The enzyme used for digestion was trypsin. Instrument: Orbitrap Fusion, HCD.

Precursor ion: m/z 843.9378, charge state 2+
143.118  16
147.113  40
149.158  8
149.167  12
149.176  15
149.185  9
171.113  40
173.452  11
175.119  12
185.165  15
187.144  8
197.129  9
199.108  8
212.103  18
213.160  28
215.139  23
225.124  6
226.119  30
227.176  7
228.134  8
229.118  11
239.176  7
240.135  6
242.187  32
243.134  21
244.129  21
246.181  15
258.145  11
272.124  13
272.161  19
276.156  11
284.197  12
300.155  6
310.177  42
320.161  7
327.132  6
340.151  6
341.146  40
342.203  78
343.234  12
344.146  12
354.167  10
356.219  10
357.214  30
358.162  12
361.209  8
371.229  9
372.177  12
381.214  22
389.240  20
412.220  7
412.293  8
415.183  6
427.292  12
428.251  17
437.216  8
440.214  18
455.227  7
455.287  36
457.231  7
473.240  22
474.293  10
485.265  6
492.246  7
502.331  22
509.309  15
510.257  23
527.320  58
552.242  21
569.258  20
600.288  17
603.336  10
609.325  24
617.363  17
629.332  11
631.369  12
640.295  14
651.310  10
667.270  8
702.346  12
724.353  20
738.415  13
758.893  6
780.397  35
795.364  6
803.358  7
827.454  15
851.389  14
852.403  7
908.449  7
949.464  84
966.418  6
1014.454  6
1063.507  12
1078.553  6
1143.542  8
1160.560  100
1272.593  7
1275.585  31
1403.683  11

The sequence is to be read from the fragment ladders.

Precursor (2+) at m/z 843.9378: neutral mass 1685.861 Da.

y series, read from the C-terminus, beginning at water plus a proton (19.018):
y1 147.113: +128.095 = K
y2 310.177: +163.064 = Y
y3 381.214: +71.037 = A
y4 510.257: +129.043 = E
y5 609.325: +99.068 = V
y6 724.353: +115.028 = D
y7 852.403: +128.050 = Q
y8 949.464: +97.061 = P
y9 1063.507: +114.043 = N
y10 1160.560: +97.053 = P
y11 1275.585: +115.025 = D
y12 1403.683: +128.098 = K
What remains between the final y ion and the whole peptide (MH+)? 283.19 = a stretch that the mass alone does not identify

b ions read from the N-terminal end; the starting point is a proton (1.007):
b2 171.113: +170.106 = a gap, perhaps A + V, or G + L/I
b3 284.197: +113.084 = L/I
b4 412.293: +128.096 = K
b5 527.320: +115.027 = D
b7 738.415: +211.095 = a gap, perhaps N + P
b(n) 1078.553: +340.138 = a stretch that the mass alone does not identify

Sequence with mass gaps: [gap 170.106]LKDPNPQDVEAYK. L stands for leucine or isoleucine, which have the same mass.

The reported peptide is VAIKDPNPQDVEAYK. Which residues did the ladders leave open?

The gap of 170.106 is VA, calculated 170.106.
Calculated mass 1685.862 Da; observed 1685.861 Da.

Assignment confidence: near certain
Peak identities: 143.118 a(2), 147.113 y(1), 171.113 b(2), 284.197 b(3), 300.155 internal VEA, 310.177 y(2), 327.132 internal DPN, 341.146 internal PQD, 344.146 internal DVE, 357.214 internal IKD, 381.214 y(3), 412.293 b(4), 415.183 internal DVEA, 428.251 internal AIKD, 437.216 internal PNPQ, 440.214 internal PQDV, 455.227 internal KDPN, 492.246 y(4)-18, 509.309 b(5)-18, 510.257 y(4), 527.320 b(5), 552.242 internal PNPQD, 569.258 internal PQDVE, 609.325 y(5), 640.295 internal PQDVEA, 651.310 internal PNPQDV, 702.346 y(12)(2+), 724.353 y(6), 738.415 b(7), 758.893 y(13)(2+), 852.403 y(7), 949.464 y(8), 1063.507 y(9), 1078.553 b(10), 1143.542 y(10)-17, 1160.560 y(10), 1275.585 y(11), 1403.683 y(12)